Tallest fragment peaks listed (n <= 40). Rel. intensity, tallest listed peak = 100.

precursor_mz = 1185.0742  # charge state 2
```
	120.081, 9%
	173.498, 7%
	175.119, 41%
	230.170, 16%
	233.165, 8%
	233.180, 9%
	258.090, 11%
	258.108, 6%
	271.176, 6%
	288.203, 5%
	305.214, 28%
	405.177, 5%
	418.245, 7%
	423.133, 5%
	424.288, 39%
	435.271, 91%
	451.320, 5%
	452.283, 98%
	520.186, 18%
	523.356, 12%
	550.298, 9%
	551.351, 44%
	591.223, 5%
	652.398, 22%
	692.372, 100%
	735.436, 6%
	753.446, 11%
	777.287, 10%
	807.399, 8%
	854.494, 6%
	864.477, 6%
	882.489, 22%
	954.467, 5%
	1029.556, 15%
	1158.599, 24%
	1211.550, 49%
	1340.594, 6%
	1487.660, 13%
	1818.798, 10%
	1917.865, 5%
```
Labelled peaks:
  175.119 y1+
  288.203 y2+
  435.271 y3+
  550.298 y4+
  692.372 y6+
  807.399 y7+
  954.467 y8+
  1211.550 y10+
  1340.594 y11+
  1487.660 y12+
  1818.798 y15+
  1917.865 y16+
  452.283 b1+
  551.351 b2+
  652.398 b3+
  753.446 b4+
  882.489 b5+
  1029.556 b6+
  1158.599 b7+
  271.176 y2-NH3+
  418.245 y3-NH3+
  735.436 b4-H2O+
  864.477 b5-H2O+
  424.288 a1+
  523.356 a2+
  854.494 a5+
  258.090 internal-PC[Carbamidomethyl]
  258.108 internal-DAA
  405.177 internal-FDAA
  423.133 internal-C[Carbamidomethyl]FD
  520.186 internal-PC[Carbamidomethyl]FD
  591.223 internal-PC[Carbamidomethyl]FDA
  120.081 F immonium
  305.214 cleaved tag
Suggested sequence: [TMTpro]-FVTTEFEPC[Carbamidomethyl]FDAADFIR
Match confidence: secure
PTMs: a TMTpro tag on the N-terminus and carbamidomethylation on C9; Molecular formula: C103[13C]7H158N22[15N]2O32S; Calculated mass: 2368.1370 Da; Intensity explained: 93%; Backbone bonds with an ion: 14 of 16; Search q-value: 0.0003

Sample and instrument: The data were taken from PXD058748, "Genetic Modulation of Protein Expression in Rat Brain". Biological source: Rattus norvegicus. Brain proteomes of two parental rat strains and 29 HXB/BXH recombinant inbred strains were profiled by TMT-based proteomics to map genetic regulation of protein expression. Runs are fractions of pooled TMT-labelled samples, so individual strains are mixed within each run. Conditions of this sample: material: whole brain. Digestion was done with trypsin. Instrument = Orbitrap Fusion; fragmentation = HCD.